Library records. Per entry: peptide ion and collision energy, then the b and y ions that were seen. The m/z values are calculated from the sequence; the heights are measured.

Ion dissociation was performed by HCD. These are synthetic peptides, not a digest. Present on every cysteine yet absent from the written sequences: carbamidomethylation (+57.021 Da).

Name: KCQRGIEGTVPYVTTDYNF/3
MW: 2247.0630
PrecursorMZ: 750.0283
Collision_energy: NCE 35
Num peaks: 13
166.086 100 y1
280.129 32 y2
417.191 7 b3
515.759 27 b9(2+)
565.293 94 b10(2+)
613.819 30 b11(2+)
695.351 90 b12(2+)
744.885 25 b13(2+)
795.409 9 b14(2+)
872.441 13 b7
903.446 15 b16(2+)
1030.510 11 b9
1129.578 50 b10

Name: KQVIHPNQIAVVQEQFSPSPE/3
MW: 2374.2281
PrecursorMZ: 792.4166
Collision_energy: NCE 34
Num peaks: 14
148.060 20 y1
245.113 100 y2
332.145 6 y3
429.198 8 y4
469.313 2 b4
473.267 6 b8(2+)
516.230 4 y5
529.809 4 b9(2+)
565.327 10 b10(2+)
606.372 9 b5
614.862 12 b11(2+)
664.396 5 b12(2+)
728.425 5 b13(2+)
1124.074 4 y20(2+)

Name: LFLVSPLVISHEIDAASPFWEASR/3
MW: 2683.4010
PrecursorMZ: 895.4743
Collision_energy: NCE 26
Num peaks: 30
175.119 2 y1
261.160 89 b2
333.188 3 y3
374.244 44 b3
446.719 7 y7(2+)
462.231 2 y4
473.312 7 b4
490.235 3 y8(2+)
560.344 6 b5
648.310 3 y5
795.378 2 y6
851.895 6 y15(2+)
892.431 31 y7
908.437 8 y16(2+)
957.971 6 y17(2+)
979.463 18 y8
1014.513 3 y18(2+)
1050.500 12 y9
1063.039 61 y19(2+)
1106.555 100 y20(2+)
1121.537 12 y10
1156.089 73 y21(2+)
1212.632 68 y22(2+)
1236.564 11 y11
1286.166 8 y23(2+)
1349.648 10 y12
1478.691 10 y13
1615.750 6 y14
1702.782 7 y15
1815.866 6 y16

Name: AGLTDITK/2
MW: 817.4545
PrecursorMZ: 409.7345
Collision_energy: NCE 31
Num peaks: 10
129.066 23 b2
147.113 41 y1
242.150 8 b3
248.160 33 y2
345.705 7 y6(2+)
361.245 17 y3
476.271 25 y4
577.319 100 y5
690.403 35 y6
747.425 67 y7

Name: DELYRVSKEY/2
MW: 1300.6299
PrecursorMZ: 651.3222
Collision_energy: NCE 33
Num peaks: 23
182.081 39 y1
245.077 88 b2
311.124 6 y2
339.166 17 b5(2+)
358.161 20 b3
432.217 1 b7(2+)
439.219 11 y3
472.745 4 y7(2+)
496.264 2 b8(2+)
521.224 1 b4
526.251 7 y4
529.287 20 y8(2+)
560.785 100 b9(2+)
593.809 16 y9(2+)
625.319 4 y5
677.325 29 b5
776.394 17 b6
781.420 18 y6
863.426 34 b7
944.484 39 y7
991.521 74 b8
1057.568 27 y8
1120.563 11 b9

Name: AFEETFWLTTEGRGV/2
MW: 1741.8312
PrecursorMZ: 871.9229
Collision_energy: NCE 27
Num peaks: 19
219.113 30 b2
331.209 3 y3
348.155 16 b3
388.230 28 y4
477.198 13 b4
517.273 15 y5
578.246 18 b5
618.321 36 y6
719.368 84 y7
725.314 12 b6
832.452 76 y8
911.393 15 b7
1018.532 100 y9
1024.477 8 b8
1125.525 2 b9
1165.600 49 y10
1266.648 30 y11
1395.690 14 y12
1524.733 8 y13